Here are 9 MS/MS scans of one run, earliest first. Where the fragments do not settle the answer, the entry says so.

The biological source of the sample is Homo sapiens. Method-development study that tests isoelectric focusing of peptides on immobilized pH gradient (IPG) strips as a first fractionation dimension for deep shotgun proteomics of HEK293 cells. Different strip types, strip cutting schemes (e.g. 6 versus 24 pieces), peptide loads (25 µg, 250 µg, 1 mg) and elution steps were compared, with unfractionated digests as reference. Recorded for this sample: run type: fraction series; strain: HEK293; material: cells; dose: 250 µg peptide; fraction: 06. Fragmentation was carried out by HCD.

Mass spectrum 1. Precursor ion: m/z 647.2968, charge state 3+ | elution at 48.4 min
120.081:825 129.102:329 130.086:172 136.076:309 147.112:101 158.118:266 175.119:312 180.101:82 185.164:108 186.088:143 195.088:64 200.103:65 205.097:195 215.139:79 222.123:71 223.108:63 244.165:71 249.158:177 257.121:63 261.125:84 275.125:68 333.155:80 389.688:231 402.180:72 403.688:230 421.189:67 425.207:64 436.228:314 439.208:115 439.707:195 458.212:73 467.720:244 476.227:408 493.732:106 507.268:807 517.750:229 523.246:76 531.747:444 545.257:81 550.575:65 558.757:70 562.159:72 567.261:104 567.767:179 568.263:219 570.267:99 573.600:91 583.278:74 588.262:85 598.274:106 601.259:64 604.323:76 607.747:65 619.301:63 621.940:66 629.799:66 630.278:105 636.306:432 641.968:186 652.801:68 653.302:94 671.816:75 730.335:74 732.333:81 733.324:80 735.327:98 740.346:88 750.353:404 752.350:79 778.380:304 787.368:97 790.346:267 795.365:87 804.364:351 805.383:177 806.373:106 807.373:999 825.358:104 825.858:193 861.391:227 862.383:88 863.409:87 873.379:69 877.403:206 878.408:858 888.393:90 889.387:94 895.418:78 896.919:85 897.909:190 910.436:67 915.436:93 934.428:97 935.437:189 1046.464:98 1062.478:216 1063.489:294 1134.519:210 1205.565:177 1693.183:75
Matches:
  FGQGAHHAAGQAGNEAGRFG (0.99)
Peak assignments:
| m/z | ion |
|---|---|
| 223.11 | y_2 |
| 436.23 | y_4 |
| 507.27 | y_5 |
| 636.31 | y_6 |
| 750.35 | y_7 |
| 807.37 | y_8 |
| 878.41 | y_9 |
| 439.71 | y_9^2 |
| 1063.49 | y_11 |
| 1134.52 | y_12 |
| 567.77 | y_12^2 |
| 1205.57 | y_13 |
| 671.82 | y_14^2 |
| 740.35 | y_15^2 |
| 804.36 | y_17^2 |
| 896.92 | y_19^2 |
| 205.10 | b_2 |
| 333.16 | b_3 |
| 598.27 | b_6 |
| 735.33 | b_7 |
| 806.37 | b_8 |
| 403.69 | b_8^2 |
| 877.40 | b_9 |
| 439.21 | b_9^2 |
| 934.43 | b_10 |
| 467.72 | b_10^2 |
| 1062.48 | b_11 |
| 531.75 | b_11^2 |
| 567.26 | b_12^2 |
| 652.80 | b_14^2 |
| 732.33 | y_7-H2O |
| 733.32 | y_7-NH3 |
| 790.35 | y_8-NH3 |
| 861.39 | y_9-NH3 |
| 1046.46 | y_11-NH3 |
| 523.25 | y_11-H2O^2 |
| 795.37 | y_17-H2O^2 |
| 888.39 | y_19-NH3^2 |
| 558.76 | b_12-NH3^2 |
| 186.09 | int GQ |
| 200.10 | int QA |
| 275.13 | int HH |
| 120.08 | imm. F |
| 568.26 | y_12^2 M+1 |
| 653.30 | b_14^2 M+1 |

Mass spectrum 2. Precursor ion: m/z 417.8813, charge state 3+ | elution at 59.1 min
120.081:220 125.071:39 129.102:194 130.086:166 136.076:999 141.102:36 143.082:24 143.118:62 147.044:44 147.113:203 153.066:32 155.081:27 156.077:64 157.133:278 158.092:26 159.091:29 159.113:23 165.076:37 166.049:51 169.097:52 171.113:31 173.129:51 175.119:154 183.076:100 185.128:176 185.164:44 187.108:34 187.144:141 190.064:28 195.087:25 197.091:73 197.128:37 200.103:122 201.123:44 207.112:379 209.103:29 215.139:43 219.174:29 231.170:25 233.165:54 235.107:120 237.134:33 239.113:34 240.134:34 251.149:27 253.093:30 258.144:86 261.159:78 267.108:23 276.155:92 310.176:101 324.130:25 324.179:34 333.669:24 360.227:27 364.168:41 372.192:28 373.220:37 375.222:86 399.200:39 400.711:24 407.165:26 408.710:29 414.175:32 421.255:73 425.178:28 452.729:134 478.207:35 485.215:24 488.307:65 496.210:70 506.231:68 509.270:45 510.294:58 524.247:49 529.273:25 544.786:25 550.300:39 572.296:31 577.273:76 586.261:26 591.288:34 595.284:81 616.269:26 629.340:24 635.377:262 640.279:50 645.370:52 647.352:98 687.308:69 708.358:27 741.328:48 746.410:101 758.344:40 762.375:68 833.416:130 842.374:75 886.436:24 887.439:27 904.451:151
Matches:
  YALAADHTVYK (0.99)
Peak assignments:
| m/z | ion |
|---|---|
| 147.11 | y_1 |
| 310.18 | y_2 |
| 510.29 | y_4 |
| 647.35 | y_5 |
| 324.18 | y_5^2 |
| 762.38 | y_6 |
| 833.42 | y_7 |
| 904.45 | y_8 |
| 452.73 | y_8^2 |
| 509.27 | y_9^2 |
| 544.79 | y_10^2 |
| 235.11 | b_2 |
| 129.10 | y_1-H2O |
| 130.09 | y_1-NH3 |
| 629.34 | y_5-H2O |
| 886.44 | y_8-H2O |
| 207.11 | a_2 |
| 324.13 | int ADH |
| 425.18 | int ADHT |
| 136.08 | imm. Y |
| 887.44 | y_8-H2O M+1 |

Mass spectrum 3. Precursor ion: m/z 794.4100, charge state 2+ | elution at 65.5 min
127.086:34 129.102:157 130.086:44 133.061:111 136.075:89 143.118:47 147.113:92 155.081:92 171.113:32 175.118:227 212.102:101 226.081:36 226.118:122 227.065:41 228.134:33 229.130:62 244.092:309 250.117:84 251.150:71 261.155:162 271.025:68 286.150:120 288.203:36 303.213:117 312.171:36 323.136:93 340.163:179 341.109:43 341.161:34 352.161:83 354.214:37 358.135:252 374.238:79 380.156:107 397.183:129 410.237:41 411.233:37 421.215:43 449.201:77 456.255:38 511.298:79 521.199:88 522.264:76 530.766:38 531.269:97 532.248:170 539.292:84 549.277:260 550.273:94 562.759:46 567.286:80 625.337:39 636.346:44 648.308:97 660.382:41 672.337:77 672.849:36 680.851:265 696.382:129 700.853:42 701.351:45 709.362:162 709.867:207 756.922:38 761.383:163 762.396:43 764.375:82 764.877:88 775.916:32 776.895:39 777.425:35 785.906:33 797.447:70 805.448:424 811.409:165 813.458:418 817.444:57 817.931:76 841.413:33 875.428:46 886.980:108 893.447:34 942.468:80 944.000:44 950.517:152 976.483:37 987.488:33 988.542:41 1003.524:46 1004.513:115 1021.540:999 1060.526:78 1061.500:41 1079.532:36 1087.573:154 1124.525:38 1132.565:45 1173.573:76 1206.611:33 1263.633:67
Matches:
  GLGPGGQPIDANHLNK (0.99)
Peak assignments:
| m/z | ion |
|---|---|
| 147.11 | y_1 |
| 261.16 | y_2 |
| 374.24 | y_3 |
| 511.30 | y_4 |
| 625.34 | y_5 |
| 696.38 | y_6 |
| 811.41 | y_7 |
| 1021.54 | y_9 |
| 1206.61 | y_11 |
| 1263.63 | y_12 |
| 680.85 | y_13^2 |
| 709.36 | y_14^2 |
| 171.11 | b_2 |
| 228.13 | b_3 |
| 567.29 | b_7 |
| 777.43 | b_9 |
| 129.10 | y_1-H2O |
| 130.09 | y_1-NH3 |
| 1003.52 | y_9-H2O |
| 1004.51 | y_9-NH3 |
| 1132.57 | y_10-NH3 |
| 672.34 | y_13-NH3^2 |
| 700.85 | y_14-NH3^2 |
| 421.22 | b_6-H2O |
| 549.28 | b_7-H2O |
| 875.43 | b_10-NH3 |
| 143.12 | a_2 |
| 539.29 | a_7 |
| 785.91 | prec-NH3^2 |
| 212.10 | int GPG |
| 340.16 | int PGGQ |
| 648.31 | int PIDANH |
| 701.35 | y_14-NH3^2 M+1 |
| 709.87 | y_14^2 M+1 |

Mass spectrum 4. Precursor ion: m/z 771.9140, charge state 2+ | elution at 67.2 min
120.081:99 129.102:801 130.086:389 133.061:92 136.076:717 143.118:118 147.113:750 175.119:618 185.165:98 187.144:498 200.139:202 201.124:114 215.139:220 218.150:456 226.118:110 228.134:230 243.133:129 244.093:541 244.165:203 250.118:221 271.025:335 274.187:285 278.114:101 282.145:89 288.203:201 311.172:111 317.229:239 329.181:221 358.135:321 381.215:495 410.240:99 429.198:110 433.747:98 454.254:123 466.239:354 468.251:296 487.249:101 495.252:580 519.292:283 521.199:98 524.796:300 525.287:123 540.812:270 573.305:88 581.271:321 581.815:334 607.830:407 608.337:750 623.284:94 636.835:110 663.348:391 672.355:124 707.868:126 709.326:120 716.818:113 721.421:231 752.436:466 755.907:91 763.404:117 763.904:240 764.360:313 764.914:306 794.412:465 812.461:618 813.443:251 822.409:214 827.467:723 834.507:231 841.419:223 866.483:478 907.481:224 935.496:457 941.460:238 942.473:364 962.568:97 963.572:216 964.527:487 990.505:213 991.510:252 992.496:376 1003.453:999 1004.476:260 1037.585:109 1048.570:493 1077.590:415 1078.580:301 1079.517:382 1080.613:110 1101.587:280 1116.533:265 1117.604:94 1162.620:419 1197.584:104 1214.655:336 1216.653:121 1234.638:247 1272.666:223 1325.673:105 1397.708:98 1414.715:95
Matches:
  KAEHDQLLLNYAK (0.99)
Peak assignments:
| m/z | ion |
|---|---|
| 147.11 | y_1 |
| 218.15 | y_2 |
| 381.22 | y_3 |
| 495.25 | y_4 |
| 608.34 | y_5 |
| 721.42 | y_6 |
| 834.51 | y_7 |
| 962.57 | y_8 |
| 1077.59 | y_9 |
| 1214.66 | y_10 |
| 607.83 | y_10^2 |
| 672.36 | y_11^2 |
| 1414.72 | y_12 |
| 707.87 | y_12^2 |
| 200.14 | b_2 |
| 329.18 | b_3 |
| 466.24 | b_4 |
| 581.27 | b_5 |
| 709.33 | b_6 |
| 822.41 | b_7 |
| 935.50 | b_8 |
| 468.25 | b_8^2 |
| 1048.57 | b_9 |
| 524.80 | b_9^2 |
| 1162.62 | b_10 |
| 581.82 | b_10^2 |
| 1325.67 | b_11 |
| 663.35 | b_11^2 |
| 129.10 | y_1-H2O |
| 130.09 | y_1-NH3 |
| 201.12 | y_2-NH3 |
| 1397.71 | y_12-NH3 |
| 311.17 | b_3-H2O |
| 573.31 | b_10-NH3^2 |
| 794.41 | a_7 |
| 763.40 | prec-NH3^2 |
| 136.08 | imm. Y |

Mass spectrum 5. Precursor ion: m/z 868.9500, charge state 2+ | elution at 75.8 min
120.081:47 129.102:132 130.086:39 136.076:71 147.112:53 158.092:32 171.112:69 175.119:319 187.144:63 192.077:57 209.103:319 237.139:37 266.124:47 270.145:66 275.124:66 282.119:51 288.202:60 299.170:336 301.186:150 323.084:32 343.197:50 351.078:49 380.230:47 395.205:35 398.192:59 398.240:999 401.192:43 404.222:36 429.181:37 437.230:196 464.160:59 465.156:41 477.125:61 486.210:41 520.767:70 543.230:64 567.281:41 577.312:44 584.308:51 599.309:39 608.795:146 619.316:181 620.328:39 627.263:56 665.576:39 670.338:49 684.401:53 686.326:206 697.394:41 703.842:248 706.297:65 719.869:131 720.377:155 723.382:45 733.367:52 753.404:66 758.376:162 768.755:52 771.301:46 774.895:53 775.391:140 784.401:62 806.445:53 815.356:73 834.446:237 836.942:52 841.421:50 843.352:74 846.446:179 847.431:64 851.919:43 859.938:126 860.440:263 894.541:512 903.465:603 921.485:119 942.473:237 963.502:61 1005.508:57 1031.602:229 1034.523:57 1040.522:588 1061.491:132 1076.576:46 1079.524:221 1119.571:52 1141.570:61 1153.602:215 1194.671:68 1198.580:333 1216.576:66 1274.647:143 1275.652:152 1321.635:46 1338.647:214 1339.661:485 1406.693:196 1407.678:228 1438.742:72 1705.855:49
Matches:
  GLQVGELHGNLSQTQR (0.99)
Peak assignments:
| m/z | ion |
|---|---|
| 175.12 | y_1 |
| 404.22 | y_3 |
| 619.32 | y_5 |
| 846.45 | y_7 |
| 903.47 | y_8 |
| 1040.52 | y_9 |
| 520.77 | y_9^2 |
| 1153.60 | y_10 |
| 577.31 | y_10^2 |
| 1339.66 | y_12 |
| 670.34 | y_12^2 |
| 1438.74 | y_13 |
| 719.87 | y_13^2 |
| 171.11 | b_2 |
| 299.17 | b_3 |
| 398.24 | b_4 |
| 584.31 | b_6 |
| 697.39 | b_7 |
| 834.45 | b_8 |
| 1005.51 | b_10 |
| 158.09 | y_1-NH3 |
| 1321.64 | y_12-H2O |
| 774.90 | y_14-H2O^2 |
| 775.39 | y_14-NH3^2 |
| 380.23 | b_4-H2O |
| 567.28 | b_6-NH3 |
| 437.23 | b_9-H2O^2 |
| 859.94 | prec-H2O^2 |
| 860.44 | prec-NH3^2 |
| 720.38 | y_13^2 M+1 |

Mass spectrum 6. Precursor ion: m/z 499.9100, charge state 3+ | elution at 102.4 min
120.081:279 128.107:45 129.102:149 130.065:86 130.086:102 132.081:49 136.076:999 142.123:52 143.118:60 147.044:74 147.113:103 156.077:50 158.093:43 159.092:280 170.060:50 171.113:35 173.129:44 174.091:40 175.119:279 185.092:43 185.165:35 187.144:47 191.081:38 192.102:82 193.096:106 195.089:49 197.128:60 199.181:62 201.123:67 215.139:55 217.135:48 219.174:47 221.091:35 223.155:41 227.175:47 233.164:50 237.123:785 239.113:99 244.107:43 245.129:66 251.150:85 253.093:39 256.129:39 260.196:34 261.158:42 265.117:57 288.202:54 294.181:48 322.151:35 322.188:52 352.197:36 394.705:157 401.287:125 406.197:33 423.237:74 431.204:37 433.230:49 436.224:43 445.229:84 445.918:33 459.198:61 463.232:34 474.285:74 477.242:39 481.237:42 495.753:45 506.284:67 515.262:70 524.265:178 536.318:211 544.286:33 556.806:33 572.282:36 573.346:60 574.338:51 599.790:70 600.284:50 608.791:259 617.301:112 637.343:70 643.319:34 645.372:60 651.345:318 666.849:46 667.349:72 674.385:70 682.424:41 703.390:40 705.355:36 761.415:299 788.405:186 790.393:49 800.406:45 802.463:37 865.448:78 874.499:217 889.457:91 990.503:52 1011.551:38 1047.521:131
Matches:
  TYWGTTHDLTFR (0.90)
Peak assignments:
| m/z | ion |
|---|---|
| 175.12 | y_1 |
| 322.19 | y_2 |
| 423.24 | y_3 |
| 536.32 | y_4 |
| 651.35 | y_5 |
| 788.41 | y_6 |
| 394.71 | y_6^2 |
| 889.46 | y_7 |
| 445.23 | y_7^2 |
| 990.50 | y_8 |
| 495.75 | y_8^2 |
| 1047.52 | y_9 |
| 524.27 | y_9^2 |
| 617.30 | y_10^2 |
| 265.12 | b_2 |
| 158.09 | y_1-NH3 |
| 436.22 | y_7-H2O^2 |
| 515.26 | y_9-H2O^2 |
| 608.79 | y_10-NH3^2 |
| 237.12 | a_2 |
| 187.14 | int LT-CO |
| 197.13 | int LT-H2O |
| 215.14 | int LT |
| 239.11 | int TH |
| 244.11 | int WG |
| 253.09 | int HD |
| 120.08 | imm. F |
| 136.08 | imm. Y |
| 159.09 | imm. W |

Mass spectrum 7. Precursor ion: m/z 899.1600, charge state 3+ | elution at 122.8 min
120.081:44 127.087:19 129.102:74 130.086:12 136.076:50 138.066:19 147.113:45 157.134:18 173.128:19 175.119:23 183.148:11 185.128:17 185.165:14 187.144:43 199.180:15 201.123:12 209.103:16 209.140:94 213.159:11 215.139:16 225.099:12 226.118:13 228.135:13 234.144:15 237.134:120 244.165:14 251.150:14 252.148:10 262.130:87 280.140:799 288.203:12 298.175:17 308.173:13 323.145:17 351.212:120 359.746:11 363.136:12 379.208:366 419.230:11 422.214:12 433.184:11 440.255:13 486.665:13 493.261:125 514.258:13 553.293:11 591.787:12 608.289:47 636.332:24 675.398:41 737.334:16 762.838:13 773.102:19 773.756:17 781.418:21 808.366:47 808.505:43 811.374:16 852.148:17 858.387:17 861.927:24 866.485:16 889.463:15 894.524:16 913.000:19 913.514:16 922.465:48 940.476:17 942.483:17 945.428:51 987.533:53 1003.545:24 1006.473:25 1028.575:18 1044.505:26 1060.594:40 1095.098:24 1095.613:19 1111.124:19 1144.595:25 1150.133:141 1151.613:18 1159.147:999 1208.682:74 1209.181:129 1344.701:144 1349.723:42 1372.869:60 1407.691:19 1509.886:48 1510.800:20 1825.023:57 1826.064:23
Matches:
  AAHVPTLQVLRPGLVVVHAEDGTTSK (0.90)
Peak assignments:
| m/z | ion |
|---|---|
| 147.11 | y_1 |
| 234.14 | y_2 |
| 493.26 | y_5 |
| 608.29 | y_6 |
| 737.33 | y_7 |
| 808.37 | y_8 |
| 945.43 | y_9 |
| 1044.51 | y_10 |
| 1003.55 | y_19^2 |
| 1159.15 | y_22^2 |
| 1208.68 | y_23^2 |
| 280.14 | b_3 |
| 379.21 | b_4 |
| 129.10 | y_1-H2O |
| 130.09 | y_1-NH3 |
| 1150.13 | y_22-H2O^2 |
| 262.13 | b_3-H2O |
| 252.15 | a_3 |
| 351.21 | a_4 |
| 185.17 | int VL-CO |
| 187.14 | int TL-CO |
| 209.10 | int AH |
| 209.14 | int HV-CO |
| 213.16 | int VL |
| 215.14 | int TL |
| 228.14 | int QV |
| 237.13 | int HV |
| 298.18 | int VPT |
| 308.17 | int AHV |
| 1209.18 | y_23^2 M+1 |

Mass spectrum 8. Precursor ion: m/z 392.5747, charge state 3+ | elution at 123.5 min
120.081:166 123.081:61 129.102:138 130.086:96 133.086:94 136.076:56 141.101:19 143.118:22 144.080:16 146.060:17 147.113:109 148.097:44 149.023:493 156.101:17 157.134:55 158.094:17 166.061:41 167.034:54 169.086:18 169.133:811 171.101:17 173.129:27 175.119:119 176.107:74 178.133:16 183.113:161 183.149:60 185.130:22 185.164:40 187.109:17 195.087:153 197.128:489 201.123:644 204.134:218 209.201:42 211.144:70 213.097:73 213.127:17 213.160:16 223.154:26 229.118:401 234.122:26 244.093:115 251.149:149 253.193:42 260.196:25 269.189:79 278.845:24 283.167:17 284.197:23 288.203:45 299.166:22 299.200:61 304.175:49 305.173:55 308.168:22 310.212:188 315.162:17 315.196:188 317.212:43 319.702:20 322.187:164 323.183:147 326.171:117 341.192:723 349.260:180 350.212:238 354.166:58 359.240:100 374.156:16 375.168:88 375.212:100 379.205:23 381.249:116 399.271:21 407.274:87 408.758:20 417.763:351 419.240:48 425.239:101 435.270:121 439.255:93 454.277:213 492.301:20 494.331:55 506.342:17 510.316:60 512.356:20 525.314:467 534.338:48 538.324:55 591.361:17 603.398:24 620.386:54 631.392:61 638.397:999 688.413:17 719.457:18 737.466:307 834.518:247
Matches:
  IDLPVLAIHGK (0.99)
Peak assignments:
| m/z | ion |
|---|---|
| 147.11 | y_1 |
| 204.13 | y_2 |
| 341.19 | y_3 |
| 171.10 | y_3^2 |
| 454.28 | y_4 |
| 525.31 | y_5 |
| 638.40 | y_6 |
| 319.70 | y_6^2 |
| 737.47 | y_7 |
| 834.52 | y_8 |
| 417.76 | y_8^2 |
| 278.85 | y_8^3 |
| 229.12 | b_2 |
| 439.26 | b_4 |
| 538.32 | b_5 |
| 129.10 | y_1-H2O |
| 130.09 | y_1-NH3 |
| 187.11 | y_2-NH3 |
| 323.18 | y_3-H2O |
| 201.12 | a_2 |
| 157.13 | int LA-CO |
| 169.13 | int PV-CO |
| 183.15 | int LP-CO |
| 185.13 | int LA |
| 185.16 | int VL-CO |
| 195.09 | int HG |
| 197.13 | int PV |
| 211.14 | int LP |
| 213.16 | int VL |
| 223.15 | int IH-CO |
| 251.15 | int IH |
| 284.20 | int VLA |
| 310.21 | int LPV |
| 322.19 | int AIH |
| 326.17 | int DLP |
| 379.21 | int AIHG |
| 381.25 | int PVLA |
| 425.24 | int DLPV |
| 435.27 | int LAIH |
| 494.33 | int PVLAI |
| 631.39 | int PVLAIH |

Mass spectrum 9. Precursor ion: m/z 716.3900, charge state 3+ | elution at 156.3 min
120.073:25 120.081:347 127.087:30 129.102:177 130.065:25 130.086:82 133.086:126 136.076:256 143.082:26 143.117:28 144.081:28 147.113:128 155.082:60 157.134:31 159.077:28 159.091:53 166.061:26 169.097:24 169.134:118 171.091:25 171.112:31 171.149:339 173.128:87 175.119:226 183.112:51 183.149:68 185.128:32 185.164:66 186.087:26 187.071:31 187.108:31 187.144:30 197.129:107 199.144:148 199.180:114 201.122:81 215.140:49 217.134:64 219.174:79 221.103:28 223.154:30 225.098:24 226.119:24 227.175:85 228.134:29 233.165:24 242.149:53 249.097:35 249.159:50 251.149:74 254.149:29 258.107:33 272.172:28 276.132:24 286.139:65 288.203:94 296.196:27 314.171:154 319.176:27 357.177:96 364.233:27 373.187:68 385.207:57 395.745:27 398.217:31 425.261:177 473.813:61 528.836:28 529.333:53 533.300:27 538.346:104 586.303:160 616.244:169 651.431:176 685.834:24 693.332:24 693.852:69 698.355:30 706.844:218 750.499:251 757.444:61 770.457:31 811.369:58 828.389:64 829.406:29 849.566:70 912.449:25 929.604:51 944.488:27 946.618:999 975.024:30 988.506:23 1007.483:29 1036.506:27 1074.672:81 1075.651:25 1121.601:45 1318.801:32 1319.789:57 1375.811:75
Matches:
  VVDAANSN(deam)GPFQPVVLLHIR (0.75)
  VVDAAN(deam)SNGPFQPVVLLHIR (0.20)
The fragments leave the site open.
Peak assignments for the leading candidate:
| m/z | ion |
|---|---|
| 175.12 | y_1 |
| 288.20 | y_2 |
| 425.26 | y_3 |
| 538.35 | y_4 |
| 651.43 | y_5 |
| 750.50 | y_6 |
| 849.57 | y_7 |
| 946.62 | y_8 |
| 473.81 | y_8^2 |
| 1074.67 | y_9 |
| 1318.80 | y_11 |
| 1375.81 | y_12 |
| 199.14 | b_2 |
| 314.17 | b_3 |
| 385.21 | b_4 |
| 529.33 | y_9-NH3^2 |
| 171.15 | a_2 |
| 127.09 | int GP-CO |
| 143.08 | int AA |
| 155.08 | int GP |
| 159.08 | int DA-CO |
| 169.13 | int PV-CO |
| 186.09 | int AN |
| 187.07 | int DA |
| 197.13 | int PV |
| 199.18 | int LL-CO |
| 223.15 | int LH-CO |
| 226.12 | int QP |
| 227.18 | int LL |
| 251.15 | int LH |
| 258.11 | int DAA |
| 276.13 | int FQ |
| 286.14 | int VDA |
| 296.20 | int PVV |
| 357.18 | int VDAA |
| 364.23 | int LLH |
| 373.19 | int PFQ |
| 120.08 | imm. F |